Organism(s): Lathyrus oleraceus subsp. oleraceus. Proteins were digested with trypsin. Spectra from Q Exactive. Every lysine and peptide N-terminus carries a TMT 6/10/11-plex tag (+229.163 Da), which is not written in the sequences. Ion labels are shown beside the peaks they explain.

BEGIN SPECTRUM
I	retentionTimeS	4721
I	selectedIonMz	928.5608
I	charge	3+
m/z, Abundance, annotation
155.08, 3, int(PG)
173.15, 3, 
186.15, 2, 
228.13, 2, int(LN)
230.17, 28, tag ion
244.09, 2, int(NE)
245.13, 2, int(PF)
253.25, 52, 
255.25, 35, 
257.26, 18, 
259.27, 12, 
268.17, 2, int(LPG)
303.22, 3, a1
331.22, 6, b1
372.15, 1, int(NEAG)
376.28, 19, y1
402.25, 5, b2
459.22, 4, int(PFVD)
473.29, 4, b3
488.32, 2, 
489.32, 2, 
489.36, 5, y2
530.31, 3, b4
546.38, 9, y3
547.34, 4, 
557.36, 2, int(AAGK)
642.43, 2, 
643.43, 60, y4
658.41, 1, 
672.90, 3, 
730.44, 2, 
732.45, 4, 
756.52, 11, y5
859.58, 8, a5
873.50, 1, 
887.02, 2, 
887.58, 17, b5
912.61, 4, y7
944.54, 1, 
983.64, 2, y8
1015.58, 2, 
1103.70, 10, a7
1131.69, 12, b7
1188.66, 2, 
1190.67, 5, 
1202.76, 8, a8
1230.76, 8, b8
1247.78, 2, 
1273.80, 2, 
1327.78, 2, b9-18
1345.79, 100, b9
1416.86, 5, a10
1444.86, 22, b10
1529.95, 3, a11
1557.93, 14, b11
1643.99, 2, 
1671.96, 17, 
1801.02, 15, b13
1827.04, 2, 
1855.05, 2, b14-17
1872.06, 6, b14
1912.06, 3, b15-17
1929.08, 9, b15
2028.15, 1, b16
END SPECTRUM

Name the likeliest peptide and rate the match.
TAAGKPFVDVLNEAGVLPGIK
Match probability: 0.99

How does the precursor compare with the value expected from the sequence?
m/z (calc) = 928.5595; error = +1.4 ppm.

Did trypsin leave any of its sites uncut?
It has none.

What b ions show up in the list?
b1, b2, b3, b4, b5, b7, b8, b9, b10, b11, b13, b14, b15 and b16.

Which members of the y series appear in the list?
y1, y2, y3, y4, y5, y7 and y8.